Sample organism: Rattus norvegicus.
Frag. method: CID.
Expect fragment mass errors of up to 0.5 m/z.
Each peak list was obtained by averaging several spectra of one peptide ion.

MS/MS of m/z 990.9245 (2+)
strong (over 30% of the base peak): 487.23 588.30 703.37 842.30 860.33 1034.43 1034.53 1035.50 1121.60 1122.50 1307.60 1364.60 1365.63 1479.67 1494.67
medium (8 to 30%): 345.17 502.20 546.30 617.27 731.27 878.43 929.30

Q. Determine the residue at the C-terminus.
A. Arginine [R].

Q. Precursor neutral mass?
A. Taking the proton mass 1.00728 off the m/z and then multiplying by 2 gives 1979.834 Da.

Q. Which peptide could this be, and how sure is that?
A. DSGLEDGGESPSFDTPSQR, very high

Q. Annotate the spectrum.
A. {"a4": 345.17, "y4": 487.23, "b5": 502.20, "y5": 588.30, "b6": 617.27, "y6": 703.37, "b8": 731.27, "b9-H2O": 842.30, "b9": 860.33, "b10-H2O": 929.30, "y9": 1034.43, "y10": 1121.60, "y12": 1307.60, "y13": 1364.60, "y13 iso1": 1365.63, "y14": 1479.67, "b15": 1494.67}

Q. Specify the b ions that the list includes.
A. b5, b6, b8, b9 and b15.